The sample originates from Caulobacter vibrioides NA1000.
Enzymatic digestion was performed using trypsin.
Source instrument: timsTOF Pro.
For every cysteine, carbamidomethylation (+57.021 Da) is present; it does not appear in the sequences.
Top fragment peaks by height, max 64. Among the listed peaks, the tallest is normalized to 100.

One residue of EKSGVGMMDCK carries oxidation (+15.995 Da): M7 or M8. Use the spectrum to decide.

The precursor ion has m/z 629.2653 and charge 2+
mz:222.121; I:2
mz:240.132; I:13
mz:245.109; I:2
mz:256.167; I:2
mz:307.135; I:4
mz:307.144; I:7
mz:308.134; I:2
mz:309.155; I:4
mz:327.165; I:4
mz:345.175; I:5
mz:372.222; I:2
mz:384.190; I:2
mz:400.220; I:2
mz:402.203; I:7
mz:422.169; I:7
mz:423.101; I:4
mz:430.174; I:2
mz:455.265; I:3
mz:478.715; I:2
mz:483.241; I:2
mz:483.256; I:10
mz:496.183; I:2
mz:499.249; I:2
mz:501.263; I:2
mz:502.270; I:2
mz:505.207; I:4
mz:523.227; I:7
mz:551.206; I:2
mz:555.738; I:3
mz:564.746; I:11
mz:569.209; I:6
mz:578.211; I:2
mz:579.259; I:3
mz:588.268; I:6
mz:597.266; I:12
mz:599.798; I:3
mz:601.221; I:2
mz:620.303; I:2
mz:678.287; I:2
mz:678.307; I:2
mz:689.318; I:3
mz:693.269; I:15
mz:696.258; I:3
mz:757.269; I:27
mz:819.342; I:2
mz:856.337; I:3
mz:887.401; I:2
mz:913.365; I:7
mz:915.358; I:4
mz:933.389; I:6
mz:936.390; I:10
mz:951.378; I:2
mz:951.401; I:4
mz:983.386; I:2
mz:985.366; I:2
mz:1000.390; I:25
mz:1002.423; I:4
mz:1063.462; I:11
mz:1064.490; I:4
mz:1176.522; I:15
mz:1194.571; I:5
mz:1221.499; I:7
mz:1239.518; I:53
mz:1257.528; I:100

There is a fit between y4 at 569.209 and b7 at 689.318 and M8, and none between y4 at 569.209 and b7 at 689.318 and M7. Site: M8. Peptide: EKSGVGMM[Oxidation]DCK.

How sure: 95%
Fragment assignments:
| m/z | ion |
|---|---|
| 1257.528 | precursor |
| 757.269 | y6 |
| 1000.390 | y9 |
| 693.269 | y6-CH4SO |
| 240.132 | b2-H2O |
| 597.266 | precursor-CH4SO++ |
| 564.746 | y10++ |
| 483.256 | b5-H2O |
| 936.390 | y9-CH4SO |
| 422.169 | y3 |
| 307.144 | y2 |
| 913.365 | y8 |
| 402.203 | b4 |
| 569.209 | y4 |
| 933.389 | b9-H2O |
| 345.175 | b3 |
| 951.401 | b9 |
| 423.101 | internal M[Oxidation]DC |
| 327.165 | b3-H2O |
| 1064.490 | y10-CH4SO |
| 505.207 | y4-CH4SO |
| 856.337 | y7 |
| 555.738 | y10-H2O++ |
| 689.318 | b7 |
| 372.222 | internal KSGV |
| 384.190 | b4-H2O |
| 819.342 | b8-NH3 |
| 501.263 | b5 |
| 551.206 | y4-H2O |